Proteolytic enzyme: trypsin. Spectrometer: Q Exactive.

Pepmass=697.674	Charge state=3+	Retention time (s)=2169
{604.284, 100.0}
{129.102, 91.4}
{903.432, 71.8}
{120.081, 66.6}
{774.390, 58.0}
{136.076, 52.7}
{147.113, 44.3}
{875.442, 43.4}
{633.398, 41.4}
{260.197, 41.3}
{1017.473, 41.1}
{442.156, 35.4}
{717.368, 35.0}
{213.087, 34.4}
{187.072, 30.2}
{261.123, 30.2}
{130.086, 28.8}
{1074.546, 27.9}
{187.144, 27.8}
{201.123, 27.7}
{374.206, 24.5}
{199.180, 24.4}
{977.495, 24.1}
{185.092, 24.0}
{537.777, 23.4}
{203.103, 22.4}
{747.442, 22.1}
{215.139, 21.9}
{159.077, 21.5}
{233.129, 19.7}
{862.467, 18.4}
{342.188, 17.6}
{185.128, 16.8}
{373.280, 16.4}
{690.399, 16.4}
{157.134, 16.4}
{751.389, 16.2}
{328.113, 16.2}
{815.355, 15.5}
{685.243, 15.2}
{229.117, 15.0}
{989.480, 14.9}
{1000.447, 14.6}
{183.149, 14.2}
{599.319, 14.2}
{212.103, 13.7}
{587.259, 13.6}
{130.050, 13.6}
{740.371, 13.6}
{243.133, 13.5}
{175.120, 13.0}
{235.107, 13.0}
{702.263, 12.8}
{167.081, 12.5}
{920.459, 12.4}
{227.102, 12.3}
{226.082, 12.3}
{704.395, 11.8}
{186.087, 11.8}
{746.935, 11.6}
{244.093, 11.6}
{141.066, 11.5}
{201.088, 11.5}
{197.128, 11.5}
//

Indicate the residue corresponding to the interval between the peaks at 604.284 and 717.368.
The distance between the peaks is 113.084, which fits the residue mass of leucine or isoleucine (L/I), 113.084.

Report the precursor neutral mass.
By the relation M = (m/z − 1.00728) × 3, M is 2090.000 Da.

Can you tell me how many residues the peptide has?
It has 18 residues.

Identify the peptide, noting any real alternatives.
NARFDLGENPDDNPYIIK
Probability: 0.99

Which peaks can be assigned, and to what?
604.28 b5, 129.10 y1-H2O, 903.43 b8, 120.08 immonium F, 774.39 b7, 136.08 immonium Y, 147.11 y1, 875.44 a8, 633.40 y5, 260.20 y2, 1017.47 b9, 442.16 internal NPDD, 717.37 b6, 213.09 internal PD, 187.07 internal GE, 261.12 internal PY, 130.09 y1-NH3, 1074.55 y9, 187.14 y3²⁺, 201.12 internal DL-CO, 374.21 internal PYI, 977.50 y8, 185.09 internal PD-CO, 537.78 y9²⁺, 747.44 y6, 159.08 internal GE-CO, 233.13 internal PY-CO, 862.47 y7, 342.19 b3, 373.28 y3, 328.11 internal PDD, 229.12 internal DL, 989.48 a9, 1000.45 b9-NH3, 212.10 internal NP, 587.26 b5-NH3, 226.08 internal EN-H2O, 186.09 b2, 244.09 internal EN

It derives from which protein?
DJ-1/PfpI domain-containing protein (AA0117_g2029, A0A4Q4NR28, Alternaria alternata), residues 187 to 204; the same sequence is also encoded elsewhere (other genes: 1).

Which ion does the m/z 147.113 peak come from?
Peak m/z 147.113 -> y1: the last residue (K), charge 1+.

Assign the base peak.
m/z: 604.284 | Ion: b5 | Description: the first 5 residues (NARFD), charge 1+

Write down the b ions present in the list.
b2, b3, b5, b6, b7, b8 and b9.